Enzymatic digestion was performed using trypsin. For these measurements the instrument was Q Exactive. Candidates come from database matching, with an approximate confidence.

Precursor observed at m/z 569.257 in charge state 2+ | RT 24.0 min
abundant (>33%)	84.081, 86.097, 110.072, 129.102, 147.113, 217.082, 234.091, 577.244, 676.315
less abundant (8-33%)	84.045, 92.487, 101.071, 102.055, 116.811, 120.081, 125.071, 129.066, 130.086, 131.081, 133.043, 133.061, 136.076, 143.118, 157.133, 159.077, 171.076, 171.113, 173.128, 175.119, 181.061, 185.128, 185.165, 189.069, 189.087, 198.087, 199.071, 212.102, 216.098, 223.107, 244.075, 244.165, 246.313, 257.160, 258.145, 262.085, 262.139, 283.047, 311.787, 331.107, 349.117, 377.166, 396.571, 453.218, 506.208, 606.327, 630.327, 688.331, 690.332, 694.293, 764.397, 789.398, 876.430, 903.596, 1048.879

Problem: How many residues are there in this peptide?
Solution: 10 residues in total.

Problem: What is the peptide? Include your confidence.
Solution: C(+57.02)TSIVAEDDK (confidence 99%)

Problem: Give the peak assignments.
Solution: 84.045 (E-H2O immonium) | 84.081 (K-NH3 immonium) | 86.097 (L/I immonium) | 102.055 (E immonium) | 129.102 (y1-H2O) | 130.086 (y1-NH3) | 133.043 (a1) | 147.113 (y1) | 234.091 (a2) | 244.075 (b2-H2O) | 262.085 (b2) | 262.139 (y2) | 331.107 (b3-H2O) | 349.117 (b3) | 377.166 (y3) | 506.208 (y4) | 577.244 (y5) | 676.315 (y6) | 789.398 (y7) | 876.430 (y8)

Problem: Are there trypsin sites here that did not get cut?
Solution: Missed cleavages: none.

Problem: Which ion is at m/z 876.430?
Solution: The peak at m/z 876.430 is the ion y8, which here means the last 8 residues (SIVAEDDK), charge 1+.